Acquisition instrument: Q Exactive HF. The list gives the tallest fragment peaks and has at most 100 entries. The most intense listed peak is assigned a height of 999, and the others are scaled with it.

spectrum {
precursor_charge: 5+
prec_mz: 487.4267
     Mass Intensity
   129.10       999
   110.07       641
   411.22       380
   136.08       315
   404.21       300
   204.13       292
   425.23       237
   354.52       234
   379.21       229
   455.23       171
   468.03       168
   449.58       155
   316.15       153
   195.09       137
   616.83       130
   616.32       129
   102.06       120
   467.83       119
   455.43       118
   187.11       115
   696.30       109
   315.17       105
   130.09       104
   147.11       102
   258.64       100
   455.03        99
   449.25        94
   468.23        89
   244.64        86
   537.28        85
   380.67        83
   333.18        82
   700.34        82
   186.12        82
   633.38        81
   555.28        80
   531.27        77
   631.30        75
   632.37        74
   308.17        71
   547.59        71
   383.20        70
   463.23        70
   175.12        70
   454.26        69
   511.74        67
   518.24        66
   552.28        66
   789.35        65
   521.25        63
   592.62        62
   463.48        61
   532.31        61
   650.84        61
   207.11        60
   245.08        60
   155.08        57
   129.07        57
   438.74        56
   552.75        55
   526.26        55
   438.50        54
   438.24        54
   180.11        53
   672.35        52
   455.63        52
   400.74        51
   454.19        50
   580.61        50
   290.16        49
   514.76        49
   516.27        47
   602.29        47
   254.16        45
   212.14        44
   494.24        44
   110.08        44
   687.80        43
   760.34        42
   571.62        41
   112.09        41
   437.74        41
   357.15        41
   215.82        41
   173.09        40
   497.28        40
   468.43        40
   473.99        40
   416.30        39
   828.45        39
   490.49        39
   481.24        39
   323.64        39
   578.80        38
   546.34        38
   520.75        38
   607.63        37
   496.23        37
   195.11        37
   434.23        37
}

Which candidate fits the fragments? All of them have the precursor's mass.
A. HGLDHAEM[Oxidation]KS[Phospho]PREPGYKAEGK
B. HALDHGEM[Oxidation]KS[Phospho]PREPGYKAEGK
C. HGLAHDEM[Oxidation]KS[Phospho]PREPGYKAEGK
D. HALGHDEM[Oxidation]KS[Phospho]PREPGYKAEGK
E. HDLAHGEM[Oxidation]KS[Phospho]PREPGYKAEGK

C
Match counts for b and y ions: 16 for A, 14 for B, 19 for C, 17 for D and 14 for E.

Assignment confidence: very strong
Marked peaks:
Imm-E 102.06
Imm-H 110.07
Imm-R-17 112.09
y1-18 129.10
y1-17 130.09
Imm-Y 136.08
y1 147.11
internal PG 155.08
y2-18 186.12
y2-17 187.11
b2 195.09
y2 204.13
internal DE 245.08
internal PR 254.16
b5^2+ 258.64
b3-18 290.16
b3 308.17
y3-18 315.17
b6^2+ 316.15
y3 333.18
b4 379.21
b7^2+ 380.67
internal PRE 383.20
y4 404.21
y11^3+ 411.22
y8^2+ 425.23
b8^2+ 454.19
prec-98^5+ 467.83
prec-98^5+ M+1 468.03
prec-98^5+ M+2 468.23
prec-98^5+ M+3 468.43
y9-17^2+ 481.24
b5 516.27
b9^2+ 518.24
y5 532.31
internal PREPG 537.28
b10-98^2+ 552.75
y11^2+ 616.32
y11^2+ M+1 616.83
b6 631.30
y12-98^2+ 650.84
internal PREPGY 700.34
b7 760.34